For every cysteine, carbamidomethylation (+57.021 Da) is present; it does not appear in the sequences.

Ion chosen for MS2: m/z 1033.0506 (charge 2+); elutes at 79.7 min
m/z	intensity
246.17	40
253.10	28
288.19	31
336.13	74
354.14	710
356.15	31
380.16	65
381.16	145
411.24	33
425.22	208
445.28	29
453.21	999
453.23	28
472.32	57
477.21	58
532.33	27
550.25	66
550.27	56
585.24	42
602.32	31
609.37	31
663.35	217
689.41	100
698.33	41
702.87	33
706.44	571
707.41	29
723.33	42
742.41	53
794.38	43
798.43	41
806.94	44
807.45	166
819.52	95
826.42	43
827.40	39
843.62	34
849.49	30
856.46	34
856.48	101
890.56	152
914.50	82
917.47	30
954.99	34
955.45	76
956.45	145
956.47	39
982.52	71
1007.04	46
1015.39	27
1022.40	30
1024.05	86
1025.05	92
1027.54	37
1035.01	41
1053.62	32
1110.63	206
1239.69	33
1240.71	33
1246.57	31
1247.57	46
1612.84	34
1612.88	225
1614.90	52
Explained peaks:
472.32: y4
706.44: y6 +PH
819.52: y7 +L
890.56: y8 +A
1053.62: y9 +Y
1110.63: y10 +G
1239.69: y11 +E
1612.88: y14 +PIY
806.94: y14^2+
856.48: y15^2+ +V
982.52: y17^2+ +HD
354.14: b3 +THD
453.21: b4 +V
550.25: b5 +P
663.35: b6 +I
826.42: b7 +Y
955.45: b8 +E
1246.57: b11 +GYA
689.41: y6-17
798.43: y14-17^2+
336.13: b3-18
1024.05: p-18^2+
532.33: PHAIL internal
723.33: PIYEGY internal
1247.57: b11 13C
Best match: THDVPIYEGYALPHAILR - 0.99
Modified residues: none; Matched intensity: 67%; Backbone bonds with an ion: 12 of 17; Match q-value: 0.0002; Measured neutral mass: 2064.087 Da; Termini: one end was not made by the enzyme; Residues whose order the peaks leave open: H2-D3, P13-H14, A15-R18

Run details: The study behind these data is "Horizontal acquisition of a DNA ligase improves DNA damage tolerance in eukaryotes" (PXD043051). Sample organism: Adineta vaga. Sample conditions: material: whole animal soluble protein extract. enzyme=trypsin. The instrument in this experiment was timsTOF Pro.